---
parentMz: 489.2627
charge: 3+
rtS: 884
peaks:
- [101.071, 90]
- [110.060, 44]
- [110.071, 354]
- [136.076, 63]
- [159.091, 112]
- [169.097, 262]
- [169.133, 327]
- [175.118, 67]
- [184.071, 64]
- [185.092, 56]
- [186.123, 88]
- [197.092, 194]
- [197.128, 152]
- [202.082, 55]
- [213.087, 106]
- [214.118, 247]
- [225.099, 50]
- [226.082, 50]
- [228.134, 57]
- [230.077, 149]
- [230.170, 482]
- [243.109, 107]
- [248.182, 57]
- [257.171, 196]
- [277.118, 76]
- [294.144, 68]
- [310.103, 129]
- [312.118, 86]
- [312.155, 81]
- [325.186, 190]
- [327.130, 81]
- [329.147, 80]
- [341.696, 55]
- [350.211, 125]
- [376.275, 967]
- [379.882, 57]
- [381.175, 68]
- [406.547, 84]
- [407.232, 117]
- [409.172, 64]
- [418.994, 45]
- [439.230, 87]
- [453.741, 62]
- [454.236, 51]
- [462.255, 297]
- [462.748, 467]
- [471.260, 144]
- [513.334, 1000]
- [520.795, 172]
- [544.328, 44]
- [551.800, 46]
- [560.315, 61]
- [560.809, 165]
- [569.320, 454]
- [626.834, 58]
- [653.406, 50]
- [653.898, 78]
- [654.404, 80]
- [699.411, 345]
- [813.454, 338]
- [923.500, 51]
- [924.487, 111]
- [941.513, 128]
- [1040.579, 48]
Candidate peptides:
#1 VNDPVQNWHK[TMT6plex] (high, 99%)
Mods: a TMT 6/10/11-plex tag on K10
Molecular formula: C63[13C]4H101N18[15N]O18
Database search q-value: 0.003
Protein's organism: Gallus gallus
Observed mass: 1464.766 Da
Annotation: 101.07 imm(Q) | 110.07 imm(H) | 159.09 imm(W) | 169.13 int. PV-CO | 185.09 int. DP-CO | 186.12 a2 | 197.09 b2-NH3 | 197.13 int. PV | 202.08 int. ND-CO | 213.09 int. DP | 214.12 b2 | 228.13 int. VQ | 230.08 int. ND | 230.17 intact tag | 243.11 int. QN | 257.17 y2(2+) | 312.12 b3-NH3 | 312.16 int. DPV | 325.19 int. PVQ | 327.13 int. NDP | 329.15 b3 | 341.70 y3-NH3(2+) | 350.21 y3(2+) | 376.28 y1 | 379.88 y7(3+) | 407.23 y4(2+) | 409.17 b4-NH3 | 439.23 int. PVQN | 462.75 y5-NH3(2+) | 471.26 y5(2+) | 513.33 y2 | 520.80 y6(2+) | 560.81 y7-NH3(2+) | 569.32 y7(2+) | 626.83 y8(2+) | 699.41 y3 | 813.45 y4 | 924.49 y5-NH3 | 941.51 y5 | 1040.58 y6

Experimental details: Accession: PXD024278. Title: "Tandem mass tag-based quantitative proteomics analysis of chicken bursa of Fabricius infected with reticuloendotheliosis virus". The biological material was derived from Gallus gallus. The sample: strain: specific-pathogen-free chicken; material: bursa of Fabricius; fraction: 8. Protease: trypsin. MS2 spectra: HCD, acquired on Q Exactive Plus.